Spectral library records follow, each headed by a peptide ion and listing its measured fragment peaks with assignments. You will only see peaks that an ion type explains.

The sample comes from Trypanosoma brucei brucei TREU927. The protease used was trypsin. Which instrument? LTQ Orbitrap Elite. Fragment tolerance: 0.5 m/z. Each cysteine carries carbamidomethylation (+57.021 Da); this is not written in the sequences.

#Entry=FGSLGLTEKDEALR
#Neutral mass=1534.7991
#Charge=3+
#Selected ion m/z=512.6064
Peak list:
205.13 : 124 "b2"; 292.17 : 75 "b3"; 359.25 : 102 "y3"; 377.19 : 74 "a4";
434.24 : 81 "a5"; 481.28 : 181 "y8^2"; 488.23 : 80 "y4"; 537.67 : 120 "y9^2";
557.48 : 83 "y10-H2O^2 or b6-H2O"; 566.45 : 866 "y10^2"; 603.45 : 90 "y5"; 622.98 : 296 "y11^2";
666.51 : 1000 "y12^2"; 686.08 : 292 "y13-H2O^2"; 695.05 : 943 "y13^2"
Match confidence: confident, 99%

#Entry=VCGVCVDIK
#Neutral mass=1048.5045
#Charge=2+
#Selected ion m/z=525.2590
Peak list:
232.16 : 50 "a2"; 243.17 : 133 "y2-NH3"; 260.12 : 440 "b2 or y2"; 317.08 : 71 "b3";
375.20 : 61 "y3"; 388.26 : 36 "a4"; 416.19 : 95 "b4"; 474.24 : 26 "y4";
475.92 : 477 "y8^2"; 516.15 : 84 "precursor-H2O^2"; 634.45 : 136 "y5"; 635.44 : 38 "y5 M+1";
675.38 : 32 "b6"; 733.42 : 39 "y6"; 790.42 : 1000 "y7"; 791.48 : 392 "y7 M+1";
903.50 : 24 "b8"; 950.59 : 37 "y8"
Match confidence: confident, 99%